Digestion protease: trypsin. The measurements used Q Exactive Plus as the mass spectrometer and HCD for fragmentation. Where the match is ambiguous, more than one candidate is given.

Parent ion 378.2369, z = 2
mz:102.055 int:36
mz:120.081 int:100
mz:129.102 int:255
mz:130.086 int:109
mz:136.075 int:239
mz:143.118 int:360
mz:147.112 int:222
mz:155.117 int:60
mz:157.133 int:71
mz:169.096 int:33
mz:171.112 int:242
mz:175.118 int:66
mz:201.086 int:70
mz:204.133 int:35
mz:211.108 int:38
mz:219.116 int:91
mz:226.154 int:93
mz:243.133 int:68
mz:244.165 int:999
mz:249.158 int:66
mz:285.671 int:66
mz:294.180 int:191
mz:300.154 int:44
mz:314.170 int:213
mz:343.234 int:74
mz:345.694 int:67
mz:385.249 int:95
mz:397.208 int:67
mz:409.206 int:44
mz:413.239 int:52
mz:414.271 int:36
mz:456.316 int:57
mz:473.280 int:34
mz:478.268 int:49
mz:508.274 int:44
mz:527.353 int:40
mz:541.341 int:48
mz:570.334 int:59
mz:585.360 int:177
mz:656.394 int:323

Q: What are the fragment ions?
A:
- 147.11: y1 +K
- 244.17: y2 +P
- 343.23: y3 +V
- 456.32: y4 +L
- 585.36: y5 +E
- 656.39: y6 +A
- 171.11: b2 +VA
- 300.15: b3 +E
- 413.24: b4 +L
- 129.10: y1-H2O
- 130.09: y1-NH3
- 226.15: y2-H2O
- 143.12: a2
- 201.09: internal AE
- 243.13: internal EL
- 314.17: internal AEL
- 102.06: immonium E

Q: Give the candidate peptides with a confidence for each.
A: VAELVPK
Reliability: 0.99

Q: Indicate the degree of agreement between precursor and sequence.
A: Referenced to the computed m/z of 378.2367, the error is +0.5 ppm.

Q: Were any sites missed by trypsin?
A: Count: 0.

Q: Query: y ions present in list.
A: y1, y2, y3, y4, y5 and y6.

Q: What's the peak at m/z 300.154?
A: The signal at m/z 300.154 is annotated b3: the first 3 residues (VAE), charge 1+.